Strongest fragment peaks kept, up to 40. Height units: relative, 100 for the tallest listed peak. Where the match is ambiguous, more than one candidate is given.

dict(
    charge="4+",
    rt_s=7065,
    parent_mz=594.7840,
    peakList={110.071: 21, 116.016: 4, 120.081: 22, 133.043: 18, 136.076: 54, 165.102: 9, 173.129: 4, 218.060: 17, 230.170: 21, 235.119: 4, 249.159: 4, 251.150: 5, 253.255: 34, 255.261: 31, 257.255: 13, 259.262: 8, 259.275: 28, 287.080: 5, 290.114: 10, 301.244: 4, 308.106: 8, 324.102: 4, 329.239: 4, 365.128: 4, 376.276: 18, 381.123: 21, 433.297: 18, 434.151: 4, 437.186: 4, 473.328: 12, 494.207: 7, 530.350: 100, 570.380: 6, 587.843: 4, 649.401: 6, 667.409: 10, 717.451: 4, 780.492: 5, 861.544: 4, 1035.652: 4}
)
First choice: FC[+57.0215]GSAGC[+57.0215]SLYGC[+57.0215]YLLHPGK[+229.1629]
P(correct): 90%
Mods: carbamidomethylation on C2, carbamidomethylation on C7, carbamidomethylation on C12 and a TMT 6/10/11-plex tag on K19 | Formula: C102[13C]4H159N26[15N]O29S3 | Calculated mass: 2375.1064 Da | Error: +0.2 ppm | Cleavages seen: 7 of 18 | Precursor neutral mass: 2375.107 Da
Fragment assignments: 376.276 y_1 | 433.297 y_2 | 530.350 y_3 | 667.409 y_4 | 780.492 y_5 | 308.106 b_2 | 365.128 b_3 | 649.401 y_4-18 | 434.151 b_4-18 | 218.060 internal C[+57.0215]G | 235.119 internal HP | 251.150 internal LH | 324.102 internal C[+57.0215]Y | 381.123 internal YGC[+57.0215] | 437.186 internal C[+57.0215]YL | 494.207 internal LYGC[+57.0215] | 110.071 immonium H | 120.081 immonium F | 133.043 immonium C(cam) | 136.076 immonium Y | 230.170 whole tag

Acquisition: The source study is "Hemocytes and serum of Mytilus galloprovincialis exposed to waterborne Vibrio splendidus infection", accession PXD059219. The biological material was derived from Mytilus galloprovincialis. The sample: run type: fraction series; material: hemocytes; tmt mix: 5 control and 5 Vibrio splendidus infected pools; fraction: high pH fraction 8. Digestion was done with trypsin. Analysis was carried out on LTQ Orbitrap Elite.